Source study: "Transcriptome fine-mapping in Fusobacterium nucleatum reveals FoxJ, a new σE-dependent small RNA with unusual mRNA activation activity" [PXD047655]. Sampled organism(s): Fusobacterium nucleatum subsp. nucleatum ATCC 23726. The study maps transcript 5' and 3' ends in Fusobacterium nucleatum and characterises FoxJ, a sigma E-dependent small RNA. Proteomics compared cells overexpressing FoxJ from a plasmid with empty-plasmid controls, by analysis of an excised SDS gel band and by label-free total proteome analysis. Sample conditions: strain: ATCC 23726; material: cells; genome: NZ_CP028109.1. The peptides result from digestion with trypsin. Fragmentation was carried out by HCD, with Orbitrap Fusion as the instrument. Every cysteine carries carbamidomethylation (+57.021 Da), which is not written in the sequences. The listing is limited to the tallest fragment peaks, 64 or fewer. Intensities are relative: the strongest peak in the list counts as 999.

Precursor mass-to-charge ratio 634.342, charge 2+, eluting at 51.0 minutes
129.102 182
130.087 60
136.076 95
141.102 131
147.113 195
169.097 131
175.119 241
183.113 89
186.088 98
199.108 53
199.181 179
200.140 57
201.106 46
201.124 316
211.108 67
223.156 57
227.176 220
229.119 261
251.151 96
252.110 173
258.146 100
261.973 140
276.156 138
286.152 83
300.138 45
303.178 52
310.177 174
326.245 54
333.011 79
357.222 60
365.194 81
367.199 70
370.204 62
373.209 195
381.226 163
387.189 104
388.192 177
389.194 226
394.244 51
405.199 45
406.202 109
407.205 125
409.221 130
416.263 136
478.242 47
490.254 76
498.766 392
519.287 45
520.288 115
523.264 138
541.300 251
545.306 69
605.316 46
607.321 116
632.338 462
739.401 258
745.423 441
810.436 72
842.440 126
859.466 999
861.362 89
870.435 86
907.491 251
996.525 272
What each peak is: 175.119 y1 | 286.152 y2-17 | 303.178 y2 | 365.194 internal-LHN | 381.226 a4 | 409.221 b4 | 416.263 y3 | 490.254 y8-17(2+) | 498.766 y8(2+) | 523.264 b5 | 545.306 y4 | 632.338 y5 | 745.423 y6 | 842.440 y7-17 | 859.466 y7 | 996.525 y8
Ranking:
  ASLHNISEIQR: 99%
Modified residues: none
Calculated mass: 1266.6680 Da
Share of listed intensity explained: 40%
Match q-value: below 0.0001
Protein: DNA ligase (ligA, Q8RI94)
Protein's organism: Fusobacterium nucleatum
Stretches of unproven order: A1-L3
Probable second peptide in the scan: EVMPAPTPAPEK, 2+, precursor 633.82. Ions: 147.113 y1 | 229.119 b2 | 276.156 y2 | 373.209 y3 | 541.300 y5 | 739.401 y7 | 810.436 y8 | 907.491 y9